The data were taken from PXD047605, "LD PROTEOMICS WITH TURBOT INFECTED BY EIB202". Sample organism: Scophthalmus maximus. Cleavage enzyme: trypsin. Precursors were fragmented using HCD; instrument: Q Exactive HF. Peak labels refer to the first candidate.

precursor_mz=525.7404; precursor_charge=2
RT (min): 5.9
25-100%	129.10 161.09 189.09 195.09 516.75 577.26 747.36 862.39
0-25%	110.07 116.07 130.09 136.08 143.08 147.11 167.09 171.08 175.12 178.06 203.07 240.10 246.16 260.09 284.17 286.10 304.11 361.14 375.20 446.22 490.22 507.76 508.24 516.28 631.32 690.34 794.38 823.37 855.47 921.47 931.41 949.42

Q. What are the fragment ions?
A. 175.12 = y1+ +R, 246.16 = y2+ +A, 375.20 = y3+ +E, 490.22 = y4+ +D, 577.26 = y5+ +S, 690.34 = y6+ +L, 747.36 = y7+ +G, 862.39 = y8+ +D, 949.42 = y9+ +S, 189.09 = b2+ +TS, 304.11 = b3+ +D, 361.14 = b4+ +G, 931.41 = y9-H2O+, 171.08 = b2-H2O+, 286.10 = b3-H2O+, 161.09 = a2+, 203.07 = int(SD), 260.09 = int(SDG)

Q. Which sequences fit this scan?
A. TSDGLSDEAR
P(correct): 0.99

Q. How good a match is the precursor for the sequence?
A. m/z (calc) = 525.7385; error = +3.5 ppm.

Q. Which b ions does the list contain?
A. b2, b3 and b4.